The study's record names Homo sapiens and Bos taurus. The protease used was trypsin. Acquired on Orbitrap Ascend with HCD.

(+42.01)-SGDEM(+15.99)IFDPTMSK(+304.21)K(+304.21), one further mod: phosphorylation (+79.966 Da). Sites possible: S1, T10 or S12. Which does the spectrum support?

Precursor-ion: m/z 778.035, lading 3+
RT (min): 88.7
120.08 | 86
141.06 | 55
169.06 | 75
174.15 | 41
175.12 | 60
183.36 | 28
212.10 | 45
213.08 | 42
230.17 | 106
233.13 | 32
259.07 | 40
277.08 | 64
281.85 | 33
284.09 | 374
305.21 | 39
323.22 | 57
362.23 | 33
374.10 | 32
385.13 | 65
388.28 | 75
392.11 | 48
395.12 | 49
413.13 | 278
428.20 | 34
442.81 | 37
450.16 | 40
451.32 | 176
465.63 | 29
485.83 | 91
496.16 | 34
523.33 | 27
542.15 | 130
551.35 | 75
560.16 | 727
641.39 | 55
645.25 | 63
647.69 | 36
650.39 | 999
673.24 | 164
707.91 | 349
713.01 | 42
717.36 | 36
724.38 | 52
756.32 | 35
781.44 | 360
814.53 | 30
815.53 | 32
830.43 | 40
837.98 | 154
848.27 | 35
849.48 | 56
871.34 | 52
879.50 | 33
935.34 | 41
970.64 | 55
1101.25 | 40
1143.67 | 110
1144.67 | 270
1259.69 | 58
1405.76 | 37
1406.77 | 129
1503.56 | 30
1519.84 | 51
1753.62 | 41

Answer: S1 ((+42.01)-S(+79.97)GDEM(+15.99)IFDPTMSK(+304.21)K(+304.21)). Take y6 2+ at 650.39, y7 2+ at 707.91 and y8 2+ at 781.44: this evidence fits S1 and not T10. S1 fits y6 2+ at 650.39, y7 2+ at 707.91 and y8 2+ at 781.44; the alternative, S12, fails to.

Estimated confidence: secure
Annotation: y1 (451.32), y3 (970.64), y3 2+ (485.83), y4 2+ (551.35), y6 2+ (650.39), y7 2+ (707.91), y8 2+ (781.44), y9 2+ (837.98), y6-H2O 2+ (641.39), b2-H3PO4 (169.06), b3-H3PO4 (284.09), b4-H3PO4 (413.13), b5-H3PO4 (560.16), b6-H3PO4 (673.24), b8-H3PO4 (935.34), internal-DP (213.08), internal-EM(+15.99)-H2O (259.07), internal-EM(+15.99) (277.08), internal-DEM(+15.99)-H2O (374.10), internal-DEM(+15.99) (392.11), imm. F (120.08), cleaved tag (305.21)